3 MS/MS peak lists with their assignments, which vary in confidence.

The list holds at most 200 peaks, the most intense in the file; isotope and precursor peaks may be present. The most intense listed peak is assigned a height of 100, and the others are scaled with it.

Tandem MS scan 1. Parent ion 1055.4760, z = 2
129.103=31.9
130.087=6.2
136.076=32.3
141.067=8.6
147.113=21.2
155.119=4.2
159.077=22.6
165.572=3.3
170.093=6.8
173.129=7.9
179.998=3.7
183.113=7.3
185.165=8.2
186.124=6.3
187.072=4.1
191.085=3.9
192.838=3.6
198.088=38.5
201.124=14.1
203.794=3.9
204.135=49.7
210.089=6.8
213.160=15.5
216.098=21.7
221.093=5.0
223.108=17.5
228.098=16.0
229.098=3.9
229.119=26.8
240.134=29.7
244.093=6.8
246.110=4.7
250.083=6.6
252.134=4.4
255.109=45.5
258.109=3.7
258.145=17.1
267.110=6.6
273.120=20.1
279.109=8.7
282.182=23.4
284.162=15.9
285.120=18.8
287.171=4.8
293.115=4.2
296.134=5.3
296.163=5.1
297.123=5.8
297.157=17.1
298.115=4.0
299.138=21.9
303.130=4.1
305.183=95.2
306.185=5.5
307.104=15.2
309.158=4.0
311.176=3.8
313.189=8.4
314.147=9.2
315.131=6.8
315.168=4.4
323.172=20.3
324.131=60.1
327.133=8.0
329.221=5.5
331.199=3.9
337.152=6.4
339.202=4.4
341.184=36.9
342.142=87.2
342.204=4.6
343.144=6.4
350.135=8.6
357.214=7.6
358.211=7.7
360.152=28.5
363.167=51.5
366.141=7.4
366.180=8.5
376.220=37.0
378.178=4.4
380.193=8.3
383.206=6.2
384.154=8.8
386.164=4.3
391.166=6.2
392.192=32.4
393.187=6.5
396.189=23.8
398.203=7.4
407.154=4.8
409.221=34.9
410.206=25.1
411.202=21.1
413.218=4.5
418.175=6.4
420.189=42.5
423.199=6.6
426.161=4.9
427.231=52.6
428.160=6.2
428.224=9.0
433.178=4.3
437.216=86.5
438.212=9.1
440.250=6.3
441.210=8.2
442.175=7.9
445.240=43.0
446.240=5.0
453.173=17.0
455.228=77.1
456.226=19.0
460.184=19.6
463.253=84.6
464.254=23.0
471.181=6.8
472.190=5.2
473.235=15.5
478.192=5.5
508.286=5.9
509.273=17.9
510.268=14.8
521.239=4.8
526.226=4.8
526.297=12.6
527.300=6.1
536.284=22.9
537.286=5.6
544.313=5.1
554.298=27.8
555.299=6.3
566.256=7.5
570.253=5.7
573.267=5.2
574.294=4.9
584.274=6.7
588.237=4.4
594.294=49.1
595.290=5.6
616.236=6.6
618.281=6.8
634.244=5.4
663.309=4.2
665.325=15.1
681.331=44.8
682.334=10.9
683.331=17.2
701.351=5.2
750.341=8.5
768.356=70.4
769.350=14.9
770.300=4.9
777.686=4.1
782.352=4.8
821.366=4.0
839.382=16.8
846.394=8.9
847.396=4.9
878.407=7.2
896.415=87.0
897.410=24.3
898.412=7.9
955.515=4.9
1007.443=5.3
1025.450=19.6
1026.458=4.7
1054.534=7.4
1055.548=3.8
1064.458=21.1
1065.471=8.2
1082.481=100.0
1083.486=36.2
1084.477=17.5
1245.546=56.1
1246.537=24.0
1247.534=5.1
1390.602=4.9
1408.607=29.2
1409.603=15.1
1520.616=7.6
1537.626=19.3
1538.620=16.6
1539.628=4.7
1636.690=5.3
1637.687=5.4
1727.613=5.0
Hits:
1. GGTGSIVEYYGEGASSMSATGK at M+1: near certain
Protein: Aconitate hydratase, mitochondrial (tca-3, Q7S4W0) | Residues the ladder does not order: G1-T3, V7-E8, G13-A14
Annotation:
129.103 y_1-H2O
130.087 y_1-NH3
136.076 imm(Y)
141.067 GT-H2O internal
147.113 y_1
159.077 GT internal
173.129 SI-CO internal
183.113 SI-H2O internal
185.165 IV-CO internal
186.124 y_2-H2O
187.072 GE internal
198.088 b_3-H2O
201.124 SI internal
204.135 y_2
213.160 IV internal
216.098 b_3
221.093 YG internal
228.098 TGS-H2O internal
229.119 VE internal
240.134 GSI-H2O internal
244.093 GEG internal
246.110 TGS internal
255.109 b_4-H2O
258.109 EGA internal
258.145 GSI internal
273.120 b_4
287.171 y_3-H2O
293.115 EY internal
299.138 YY-CO internal
303.130 GTGS internal
305.183 y_3
306.185 y_3 isotope
315.131 GEGA internal
327.133 YY internal
342.142 b_5-H2O
342.204 IVE internal
343.144 b_5-H2O isotope
350.135 YGE internal
357.214 GSIV internal
358.211 y_4-H2O
360.152 b_5
376.220 y_4
384.154 YYG internal
391.166 MSAT internal
407.154 YGEG internal
445.240 y_5-H2O
446.240 y_5-H2O isotope
455.228 b_6-H2O
463.253 y_5
464.254 y_5 isotope
473.235 b_6
554.298 b_7-H2O
555.299 b_7-H2O isotope
594.294 y_6
663.309 y_7-H2O
681.331 y_7
682.334 y_7 isotope
683.331 b_8-H2O
701.351 b_8
750.341 y_8-H2O
768.356 y_8
846.394 b_9-H2O
847.396 b_9-H2O isotope
878.407 y_10-H2O
896.415 y_10
1007.443 y_11-H2O
1025.450 y_11
1026.458 y_11 isotope
1064.458 y_12-H2O
1082.481 y_12
1083.486 y_12 isotope
1245.546 y_13
1390.602 y_14-H2O
1408.607 y_14
1409.603 y_14 isotope
1520.616 y_15-NH3

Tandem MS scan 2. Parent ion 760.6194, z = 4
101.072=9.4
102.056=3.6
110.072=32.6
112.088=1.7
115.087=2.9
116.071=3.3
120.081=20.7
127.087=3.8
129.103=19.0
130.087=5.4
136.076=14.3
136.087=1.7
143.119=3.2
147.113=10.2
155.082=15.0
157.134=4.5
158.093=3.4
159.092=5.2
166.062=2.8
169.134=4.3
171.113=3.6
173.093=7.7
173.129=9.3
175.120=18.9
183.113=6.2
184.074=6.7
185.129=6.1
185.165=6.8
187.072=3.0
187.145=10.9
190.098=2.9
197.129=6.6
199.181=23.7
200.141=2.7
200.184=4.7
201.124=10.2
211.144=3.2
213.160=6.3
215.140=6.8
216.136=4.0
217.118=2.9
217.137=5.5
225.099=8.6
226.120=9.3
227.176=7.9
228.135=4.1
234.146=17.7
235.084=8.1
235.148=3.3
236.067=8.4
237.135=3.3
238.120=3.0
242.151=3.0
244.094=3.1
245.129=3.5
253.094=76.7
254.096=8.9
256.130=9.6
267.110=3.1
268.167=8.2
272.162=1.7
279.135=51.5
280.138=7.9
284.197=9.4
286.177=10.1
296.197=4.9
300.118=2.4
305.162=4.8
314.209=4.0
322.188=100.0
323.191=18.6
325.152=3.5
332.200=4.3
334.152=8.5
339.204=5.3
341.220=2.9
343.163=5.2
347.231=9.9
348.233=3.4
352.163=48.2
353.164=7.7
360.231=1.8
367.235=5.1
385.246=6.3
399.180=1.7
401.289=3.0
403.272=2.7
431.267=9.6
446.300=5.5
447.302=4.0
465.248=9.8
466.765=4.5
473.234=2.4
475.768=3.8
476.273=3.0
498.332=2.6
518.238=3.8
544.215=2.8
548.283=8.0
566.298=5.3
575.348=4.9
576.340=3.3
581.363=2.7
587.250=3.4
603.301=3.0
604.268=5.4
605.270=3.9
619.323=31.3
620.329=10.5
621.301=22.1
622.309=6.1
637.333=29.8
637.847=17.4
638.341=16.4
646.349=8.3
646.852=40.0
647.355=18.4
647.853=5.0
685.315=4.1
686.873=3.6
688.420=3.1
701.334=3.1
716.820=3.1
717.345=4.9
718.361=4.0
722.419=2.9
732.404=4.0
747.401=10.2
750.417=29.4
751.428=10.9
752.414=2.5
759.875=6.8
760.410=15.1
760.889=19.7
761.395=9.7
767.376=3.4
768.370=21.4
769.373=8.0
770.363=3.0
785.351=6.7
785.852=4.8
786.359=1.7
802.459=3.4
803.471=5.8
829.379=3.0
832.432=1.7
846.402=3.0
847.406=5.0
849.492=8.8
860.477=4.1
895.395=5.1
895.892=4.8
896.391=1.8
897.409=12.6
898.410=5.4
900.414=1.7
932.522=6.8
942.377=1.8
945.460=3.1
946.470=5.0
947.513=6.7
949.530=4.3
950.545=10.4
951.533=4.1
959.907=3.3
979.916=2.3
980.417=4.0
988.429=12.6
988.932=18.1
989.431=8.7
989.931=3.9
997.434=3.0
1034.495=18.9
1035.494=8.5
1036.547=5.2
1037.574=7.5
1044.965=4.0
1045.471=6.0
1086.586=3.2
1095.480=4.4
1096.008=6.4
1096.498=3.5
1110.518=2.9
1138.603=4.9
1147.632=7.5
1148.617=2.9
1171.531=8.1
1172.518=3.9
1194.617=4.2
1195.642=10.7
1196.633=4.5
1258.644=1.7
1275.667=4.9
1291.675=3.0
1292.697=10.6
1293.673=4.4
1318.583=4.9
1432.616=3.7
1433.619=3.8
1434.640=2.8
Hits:
1. DHVITALVTLGEGYHNFHHEFPSDFR at M+1: near certain
Protein: Acyl-CoA desaturase (NCU05259, Q7S8C6) | Residues the ladder does not order: D1-H2, G11-E12, G13-Y14, N16-F17, P22-D24
Annotation:
102.056 imm(E)
110.072 imm(H)
112.088 imm(R-NH3)
120.081 imm(F)
136.076 imm(Y)
143.119 LG-CO internal
155.082 TA-H2O internal
157.134 AL-CO internal
158.093 y_1-NH3
171.113 LG internal
173.093 TA internal
173.129 VT-CO internal
175.120 y_1
183.113 VT-H2O internal
185.129 AL internal
185.165 VI-CO internal
187.072 GE internal
187.145 IT-CO internal
197.129 IT-H2O internal
201.124 VT internal
213.160 VI internal
215.140 IT internal
225.099 a_2
235.084 b_2-H2O
237.135 HV internal
244.094 GEG internal
245.129 FP internal
253.094 b_2
254.096 b_2 isotope
267.110 HE internal
268.167 ITA-H2O internal
272.162 TLG internal
284.197 ALV internal
286.177 ITA internal
296.197 VIT-H2O internal
300.118 PSD internal
305.162 y_2-NH3
314.209 VIT internal
322.188 y_2
323.191 y_2 isotope
334.152 b_3-H2O
352.163 b_3
353.164 b_3 isotope
385.246 VITA internal
399.180 HNF internal
465.248 b_4
466.765 b_9-H2O 2+
475.768 b_9 2+
476.273 b_9 2+ isotope
548.283 b_5-H2O
566.298 b_5
604.268 y_5-NH3
605.270 y_5-NH3 isotope
619.323 b_6-H2O
620.329 b_6-H2O isotope
621.301 y_5
622.309 y_5 isotope
637.333 b_6
638.341 b_6 isotope
716.820 y_11 2+
722.419 a_7
732.404 b_7-H2O
750.417 b_7
768.370 y_6
769.373 y_6 isotope
785.351 y_12 2+
785.852 y_12 2+ isotope
786.359 y_12 2+ 2nd isotope
849.492 b_8
895.395 y_14 2+
895.892 y_14 2+ isotope
896.391 y_14 2+ 2nd isotope
897.409 y_7
898.410 y_7 isotope
932.522 b_9-H2O
950.545 b_9
979.916 y_16-NH3 2+
980.417 y_16-NH3 2+ isotope
988.429 y_16 2+
988.932 y_16 2+ isotope
989.431 y_16 2+ 2nd isotope
989.931 y_16 2+ 3rd isotope
1044.965 y_17 2+
1045.471 y_17 2+ isotope
1171.531 y_9

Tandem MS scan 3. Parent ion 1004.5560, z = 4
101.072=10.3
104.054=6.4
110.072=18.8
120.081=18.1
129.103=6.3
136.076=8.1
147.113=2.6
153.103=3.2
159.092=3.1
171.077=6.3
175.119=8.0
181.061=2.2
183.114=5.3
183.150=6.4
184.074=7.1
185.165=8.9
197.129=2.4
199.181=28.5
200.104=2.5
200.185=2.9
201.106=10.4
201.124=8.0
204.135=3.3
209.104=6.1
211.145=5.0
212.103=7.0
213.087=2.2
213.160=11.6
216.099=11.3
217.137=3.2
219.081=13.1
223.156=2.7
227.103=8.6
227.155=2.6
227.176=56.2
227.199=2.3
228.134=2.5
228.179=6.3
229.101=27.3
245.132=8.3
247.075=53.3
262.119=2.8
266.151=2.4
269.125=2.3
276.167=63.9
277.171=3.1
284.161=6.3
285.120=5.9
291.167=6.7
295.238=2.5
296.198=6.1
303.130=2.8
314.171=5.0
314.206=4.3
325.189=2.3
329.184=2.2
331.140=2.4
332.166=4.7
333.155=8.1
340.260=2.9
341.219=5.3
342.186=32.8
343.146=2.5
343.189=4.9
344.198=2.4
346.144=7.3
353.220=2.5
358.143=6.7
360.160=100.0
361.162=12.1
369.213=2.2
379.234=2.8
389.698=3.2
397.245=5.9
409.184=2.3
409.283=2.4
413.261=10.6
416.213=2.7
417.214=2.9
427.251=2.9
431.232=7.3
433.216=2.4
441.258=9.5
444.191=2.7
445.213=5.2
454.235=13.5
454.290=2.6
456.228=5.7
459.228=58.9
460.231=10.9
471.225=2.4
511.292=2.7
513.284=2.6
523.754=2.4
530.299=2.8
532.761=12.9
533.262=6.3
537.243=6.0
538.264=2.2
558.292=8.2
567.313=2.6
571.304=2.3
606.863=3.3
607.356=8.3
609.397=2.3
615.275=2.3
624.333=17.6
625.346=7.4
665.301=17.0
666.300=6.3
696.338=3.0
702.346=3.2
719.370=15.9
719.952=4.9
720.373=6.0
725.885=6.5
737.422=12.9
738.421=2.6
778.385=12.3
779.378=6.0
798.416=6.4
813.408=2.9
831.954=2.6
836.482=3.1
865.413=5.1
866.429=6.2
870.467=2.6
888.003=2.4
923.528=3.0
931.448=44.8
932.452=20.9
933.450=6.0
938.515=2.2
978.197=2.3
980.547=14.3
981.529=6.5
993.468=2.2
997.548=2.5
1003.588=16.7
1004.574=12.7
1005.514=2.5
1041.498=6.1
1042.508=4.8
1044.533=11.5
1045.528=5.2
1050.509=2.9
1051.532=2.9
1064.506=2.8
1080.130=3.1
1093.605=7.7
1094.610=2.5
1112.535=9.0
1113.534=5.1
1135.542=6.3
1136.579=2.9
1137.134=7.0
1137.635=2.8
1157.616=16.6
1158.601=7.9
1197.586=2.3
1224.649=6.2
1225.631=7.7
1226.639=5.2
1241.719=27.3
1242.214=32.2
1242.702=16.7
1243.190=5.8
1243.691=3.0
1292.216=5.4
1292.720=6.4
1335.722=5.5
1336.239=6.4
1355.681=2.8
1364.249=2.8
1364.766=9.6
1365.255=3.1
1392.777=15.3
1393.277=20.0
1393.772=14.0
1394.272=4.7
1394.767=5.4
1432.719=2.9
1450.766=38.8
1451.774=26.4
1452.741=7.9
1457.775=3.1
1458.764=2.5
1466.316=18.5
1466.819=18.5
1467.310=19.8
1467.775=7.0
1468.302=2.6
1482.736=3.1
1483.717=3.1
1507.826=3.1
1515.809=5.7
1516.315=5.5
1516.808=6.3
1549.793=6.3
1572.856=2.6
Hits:
1. ILISTN(+0.98)PMLVFGGSTPINTAIRPLVHILLPDQTVDTR at M+1: likely
2. ILISTNPMLVFGGSTPINTAIRPLVHILLPDQTVDTR at M+2: long shot
Deamidation and a 13C precursor both add about 1 Da.
Protein: CRO1 protein (NCU06821, F5HH14)
Annotation under the best match:
101.072 imm(Q)
104.054 imm(M)
110.072 imm(H)
120.081 imm(F)
175.119 y_1
199.181 a_2
200.185 a_2 isotope
227.176 b_2
228.179 b_2 isotope
262.119 FGG internal
276.167 y_2
277.171 y_2 isotope
296.198 LIS-H2O internal
303.130 GGST internal
314.206 LIS internal
325.189 PIN internal
329.184 INT internal
340.260 b_3
342.186 PML internal
343.189 PML internal isotope
344.198 MLV internal
409.184 y_7-NH3 2+
409.283 b_4-H2O
702.346 y_6-NH3
719.370 y_6
720.373 y_6 isotope
931.448 y_8
932.452 y_8 isotope
933.450 y_8 2nd isotope
1044.533 y_9
1045.528 y_9 isotope
1157.616 y_10
1241.719 y_22 2+
1242.214 y_22 2+ isotope
1392.777 y_26 2+
1393.277 y_26 2+ isotope
1393.772 y_26 2+ 2nd isotope
1394.272 y_26 2+ 3rd isotope
1466.316 y_27 2+
1466.819 y_27 2+ isotope
1467.310 y_27 2+ 2nd isotope

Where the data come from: The sample was prepared from Neurospora crassa. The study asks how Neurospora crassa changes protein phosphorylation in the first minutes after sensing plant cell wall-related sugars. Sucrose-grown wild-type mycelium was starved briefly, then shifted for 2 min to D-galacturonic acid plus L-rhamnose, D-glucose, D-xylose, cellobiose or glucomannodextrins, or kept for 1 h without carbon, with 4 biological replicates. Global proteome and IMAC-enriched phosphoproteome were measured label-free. Conditions of this sample: strain: FGSC 2489; genotype: wild type; medium: Vogel's salts, pre-grown on 2% sucrose; treatment: cellobiose; dose: 0.5%; time: 2 minute. Proteins were cut into peptides with trypsin. For these measurements the instrument was Q Exactive.